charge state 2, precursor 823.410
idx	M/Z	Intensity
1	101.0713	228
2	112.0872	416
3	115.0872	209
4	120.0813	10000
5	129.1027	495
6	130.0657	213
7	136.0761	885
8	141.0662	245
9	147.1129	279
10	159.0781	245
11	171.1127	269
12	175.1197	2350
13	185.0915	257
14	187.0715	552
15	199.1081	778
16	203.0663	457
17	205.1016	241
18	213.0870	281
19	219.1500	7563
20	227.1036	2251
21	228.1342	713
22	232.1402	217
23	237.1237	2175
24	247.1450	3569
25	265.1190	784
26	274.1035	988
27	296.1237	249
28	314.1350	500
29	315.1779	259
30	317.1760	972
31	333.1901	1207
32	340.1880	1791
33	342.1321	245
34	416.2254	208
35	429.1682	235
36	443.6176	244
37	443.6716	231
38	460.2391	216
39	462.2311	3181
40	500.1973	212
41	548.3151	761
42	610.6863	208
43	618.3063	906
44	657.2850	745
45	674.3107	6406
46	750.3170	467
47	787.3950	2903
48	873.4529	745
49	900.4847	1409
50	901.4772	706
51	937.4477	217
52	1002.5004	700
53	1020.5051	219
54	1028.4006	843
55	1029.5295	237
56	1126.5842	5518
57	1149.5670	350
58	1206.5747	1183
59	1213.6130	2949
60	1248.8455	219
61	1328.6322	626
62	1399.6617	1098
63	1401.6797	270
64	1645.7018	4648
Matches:
#1 FVADSPEILPDETGR, firm
Molecular formula: C72H112N18O26; Calculated monoisotopic mass: 1644.7995 Da; Explained intensity: 74%; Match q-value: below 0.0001; Protein match: OmpA-like domain-containing protein (HMPREF9195_02018, A0AA87NKH6); Residues: 332-346
Assignments: 112.09 imm. R-NH3, 120.08 imm. F, 141.07 TG-H2O internal, 159.08 TG internal, 171.11 VA internal, 175.12 y1+, 185.09 SP internal, 187.07 AD internal, 199.11 PE-CO internal, 203.07 DS internal, 213.09 PD internal, 219.15 a2+, 227.10 PE internal, 232.14 y2+, 247.15 b2+, 274.10 ADS internal, 296.12 SPE-H2O internal, 314.14 SPE internal, 315.18 y3-H2O+, 333.19 y3+, 340.19 PEI internal, 342.13 PDE internal, 462.23 y4+, 500.20 PDETG internal, 657.29 y6-NH3+, 674.31 y6+, 787.40 y7+, 900.48 y8+, 1029.53 y9+, 1126.58 y10+, 1213.61 y11+, 1328.63 y12+, 1399.66 y13+

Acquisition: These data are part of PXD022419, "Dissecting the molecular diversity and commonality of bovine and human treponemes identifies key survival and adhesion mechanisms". The sample: material: cell pellet. Protease used: trypsin. Mass spectrometer: Q Exactive.